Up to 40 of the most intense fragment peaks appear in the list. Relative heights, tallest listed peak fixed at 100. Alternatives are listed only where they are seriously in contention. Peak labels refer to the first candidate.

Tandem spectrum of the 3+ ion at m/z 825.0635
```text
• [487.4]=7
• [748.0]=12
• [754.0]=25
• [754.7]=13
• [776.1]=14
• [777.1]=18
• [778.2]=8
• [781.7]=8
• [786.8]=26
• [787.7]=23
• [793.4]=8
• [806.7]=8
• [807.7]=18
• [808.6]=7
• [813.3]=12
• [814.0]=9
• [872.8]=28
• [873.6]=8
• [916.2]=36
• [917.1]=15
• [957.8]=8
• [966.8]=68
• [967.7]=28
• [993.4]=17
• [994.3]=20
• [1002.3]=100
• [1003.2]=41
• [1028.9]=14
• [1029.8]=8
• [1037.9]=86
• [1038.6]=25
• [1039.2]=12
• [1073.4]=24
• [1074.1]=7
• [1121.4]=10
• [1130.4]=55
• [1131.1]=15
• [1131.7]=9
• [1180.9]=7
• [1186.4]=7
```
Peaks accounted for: y4 = 487.4, y14(2+) = 786.8, y16(2+) +GD = 872.8, y17(2+) +S = 916.2, y18(2+) +T = 966.8, y19(2+) +A = 1002.3, y20(2+) +A = 1037.9, y21(2+) +A = 1073.4, y22(2+) +N = 1130.4, y22(3+) = 754.0, y23(2+) +T = 1180.9, b20(2+) = 994.3
Leading candidate: LTNAAATSGDGYRGQTSPHTPNEK
ID confidence: 90%
PTMs: none
Molecular formula: C102H161N33O39
Calculated monoisotopic mass: 2472.1629 Da
Error: +2.3 ppm
Explained intensity: 56%
Backbone bonds with an ion: 10 of 23
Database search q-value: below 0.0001

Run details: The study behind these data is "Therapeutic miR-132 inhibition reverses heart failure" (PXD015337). In terms of species, the sample is from Rattus norvegicus. The sample: material: neonatal rat cardiomyocytes, membrane protein fraction. The digest was prepared with trypsin. For these measurements the instrument was Orbitrap Fusion Lumos. Fragment tolerance: 0.5 m/z.